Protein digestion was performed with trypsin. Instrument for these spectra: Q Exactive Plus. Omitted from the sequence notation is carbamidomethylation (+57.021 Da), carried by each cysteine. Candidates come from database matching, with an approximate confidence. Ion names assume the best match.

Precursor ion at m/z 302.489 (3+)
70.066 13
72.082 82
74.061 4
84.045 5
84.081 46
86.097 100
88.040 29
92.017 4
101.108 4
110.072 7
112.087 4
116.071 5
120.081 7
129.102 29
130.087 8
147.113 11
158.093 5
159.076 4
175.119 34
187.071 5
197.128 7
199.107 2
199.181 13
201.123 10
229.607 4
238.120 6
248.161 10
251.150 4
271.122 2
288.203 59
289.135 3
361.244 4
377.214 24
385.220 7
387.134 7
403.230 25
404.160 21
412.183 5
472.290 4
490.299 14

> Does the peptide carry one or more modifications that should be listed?
The answer is no.

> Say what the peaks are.
72.08 -> imm V, 84.08 -> imm K-NH3, 86.10 -> imm L/I, 88.04 -> imm D, 101.11 -> a1, 112.09 -> imm R-NH3, 158.09 -> y1-NH3, 175.12 -> y1, 271.12 -> b2-H2O, 288.20 -> y2, 289.14 -> b2, 385.22 -> y3-H2O, 387.13 -> b3-NH3, 403.23 -> y3, 404.16 -> b3

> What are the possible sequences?
KCDVDIR
Certainty: almost certain

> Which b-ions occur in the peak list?
b2 and b3.

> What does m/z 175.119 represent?
m/z 175.119 represents y1, namely the last residue (R), charge 1+.

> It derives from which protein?
Actin-1 (ACT1, Q4Z1L3), residues 285 to 291.

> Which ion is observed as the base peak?
It is imm L/I at m/z 86.097: the immonium ion of leucine or isoleucine.